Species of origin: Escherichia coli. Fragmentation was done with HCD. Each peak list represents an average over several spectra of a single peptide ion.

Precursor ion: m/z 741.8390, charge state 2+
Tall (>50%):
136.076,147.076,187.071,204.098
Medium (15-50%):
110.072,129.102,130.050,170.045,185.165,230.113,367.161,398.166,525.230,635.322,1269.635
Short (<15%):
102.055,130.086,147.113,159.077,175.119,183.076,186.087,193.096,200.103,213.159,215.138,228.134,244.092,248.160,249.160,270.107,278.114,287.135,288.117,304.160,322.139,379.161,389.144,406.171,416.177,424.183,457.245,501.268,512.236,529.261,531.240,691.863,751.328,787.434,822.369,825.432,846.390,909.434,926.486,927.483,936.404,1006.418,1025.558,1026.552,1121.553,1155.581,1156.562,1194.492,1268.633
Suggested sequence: GETQINSDLTGYGQ (confidence 99%)
Chemical formula: C61H95N17O26; Theoretical neutral mass: 1481.6634 Da; Cleavages seen: 9 of 13; Protein match: Outer membrane porin F (ompF, P02931); Protein's organism: Escherichia coli; Order not fixed by the main ion series: G1-E2, N6-L9
Fragment ions:
ion	m/z
y1	147.076
y2	204.098
y3	367.161
y4	424.183
y5	525.230
b2	187.071
b3	288.117
b4	416.177
b5	529.261
y1-NH3	130.050
y2-H2O	186.087
y4-H2O	406.171
y8-H2O	822.369
y9-H2O	936.404
b3-H2O	270.107
b4-H2O	398.166
b5-NH3	512.236
a2	159.077
a5	501.268
LT internal	215.138
IN internal	228.134
TQ internal	230.113
GYG internal	278.114
TGY internal	322.139
TGYG internal	379.161
TQIN internal	457.245
E immonium	102.055
Y immonium	136.076